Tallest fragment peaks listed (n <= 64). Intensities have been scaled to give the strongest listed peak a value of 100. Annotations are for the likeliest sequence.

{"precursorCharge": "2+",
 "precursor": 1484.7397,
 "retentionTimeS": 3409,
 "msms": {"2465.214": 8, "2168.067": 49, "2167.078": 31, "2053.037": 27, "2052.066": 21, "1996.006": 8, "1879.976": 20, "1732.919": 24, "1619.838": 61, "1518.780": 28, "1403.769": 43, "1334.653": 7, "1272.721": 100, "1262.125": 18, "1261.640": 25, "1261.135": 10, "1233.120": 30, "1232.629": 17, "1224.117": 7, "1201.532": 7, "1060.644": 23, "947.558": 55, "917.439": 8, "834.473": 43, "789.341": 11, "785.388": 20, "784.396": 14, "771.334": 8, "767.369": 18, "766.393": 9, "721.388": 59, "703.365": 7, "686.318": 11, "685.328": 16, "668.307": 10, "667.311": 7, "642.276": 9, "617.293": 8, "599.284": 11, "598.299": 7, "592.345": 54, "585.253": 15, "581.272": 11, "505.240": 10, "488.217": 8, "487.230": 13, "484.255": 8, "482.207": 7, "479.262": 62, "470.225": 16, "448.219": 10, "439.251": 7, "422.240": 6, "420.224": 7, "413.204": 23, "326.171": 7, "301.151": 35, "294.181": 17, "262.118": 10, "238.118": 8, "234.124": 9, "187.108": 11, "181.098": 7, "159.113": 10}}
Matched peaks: y11 1272.721 | y4 479.262 | y14 1619.838 | y6 721.388 | y8 947.558 | y5 592.345 | y19 isotope 2168.067 | y12 1403.769 | y7 834.473 | b3 301.151 | y19 2167.078 | y22++ isotope 1233.120 | y13 1518.780 | y23++ isotope 1261.640 | y15 1732.919 | y9 1060.644 | internal-PTVD 413.204 | b8-NH3 785.388 | y16 1879.976 | y22++ 1232.629 | y2 294.181 | b7-H2O 685.328 | internal-PTVDG 470.225 | internal-PTVDGD 585.253 | b8-H2O 784.396 | b5-H2O 487.230 | b7-NH3 686.318 | b2 187.108 | y23++ 1261.135 | internal-NF 262.118 | b5 505.240 | a2 159.113 | b4 448.219 | internal-NF-CO 234.124 | b9 917.439 | b5-NH3 488.217 | internal-PDI 326.171 | a4 420.224 | y24++ 1334.653 | y22-NH3++ 1224.117 | y3 422.240
Rank 1: SVNFGPTVDGDFLTDMPDILLELGQFK (99%)
Mods: none | Formula: C135H206N30O43S | Observed mass: 2967.465 Da | Order not shown by the fragments: S1-V2, P6-V8, G10-D11, P17-D18, F26-K27

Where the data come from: This one is from Homo sapiens. Fragmentation used: HCD.